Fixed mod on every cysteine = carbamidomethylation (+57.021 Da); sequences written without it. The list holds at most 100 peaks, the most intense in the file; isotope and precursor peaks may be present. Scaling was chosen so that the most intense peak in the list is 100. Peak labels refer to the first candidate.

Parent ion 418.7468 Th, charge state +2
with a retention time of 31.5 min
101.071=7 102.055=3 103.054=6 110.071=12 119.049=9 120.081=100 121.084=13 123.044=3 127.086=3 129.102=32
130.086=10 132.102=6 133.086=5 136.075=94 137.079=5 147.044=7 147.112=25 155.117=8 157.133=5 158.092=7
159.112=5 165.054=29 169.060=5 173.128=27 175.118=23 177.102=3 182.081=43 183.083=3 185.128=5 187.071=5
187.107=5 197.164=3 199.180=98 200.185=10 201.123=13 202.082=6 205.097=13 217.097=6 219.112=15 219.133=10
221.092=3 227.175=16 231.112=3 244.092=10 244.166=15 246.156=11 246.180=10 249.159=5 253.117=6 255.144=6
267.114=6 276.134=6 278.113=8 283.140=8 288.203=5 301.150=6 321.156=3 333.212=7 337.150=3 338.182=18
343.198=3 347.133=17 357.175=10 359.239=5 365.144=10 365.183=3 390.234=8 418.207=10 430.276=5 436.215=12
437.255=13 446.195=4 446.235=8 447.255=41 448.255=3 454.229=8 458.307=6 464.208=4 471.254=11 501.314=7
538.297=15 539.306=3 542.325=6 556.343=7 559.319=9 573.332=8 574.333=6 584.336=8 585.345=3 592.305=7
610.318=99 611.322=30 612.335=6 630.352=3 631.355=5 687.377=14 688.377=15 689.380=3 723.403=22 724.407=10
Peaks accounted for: y_1 +K at 147.112 | y_2 +V at 246.180 | y_3 +S at 333.212 | y_6 +YGG at 610.318 | y_7 +L at 723.403 | b_2 +LL at 227.175 | b_3 +Y at 390.234 | b_4 +G at 447.255 | y_1-18 at 129.102 | y_1-17 at 130.086 | y_4-17^2 at 187.107 | y_6-18 at 592.305 | a_2 at 199.180 | internal-GGS at 202.082 | internal-YGG at 278.113 | internal-GGSV at 301.150 | internal-YGGS at 365.144 | imm Y at 136.075 | imm Y iso1 at 137.079 | a_2 iso1 at 200.185 | b_4 iso1 at 448.255 | y_6 iso1 at 611.322 | y_7 iso1 at 724.407
Call: LLYGGSVK 99%
Modifications: none | Molecular formula: C39H65N9O11 | Mass error: -1.6 ppm | Explained intensity: 43% | Bond coverage: 7 of 7 | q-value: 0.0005
Probable co-eluting peptide: FGALAEAR, 2+, precursor 417.73. Ions: y_1 at 175.118 | b_2 at 205.097 | y_2 at 246.156 | b_3 at 276.134 | y_4 at 446.235 | y_5 at 559.319 | y_6 at 630.352 | y_7 at 687.377

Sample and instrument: Digestion was done with trypsin. The experiment used Q Exactive as its mass spectrometer.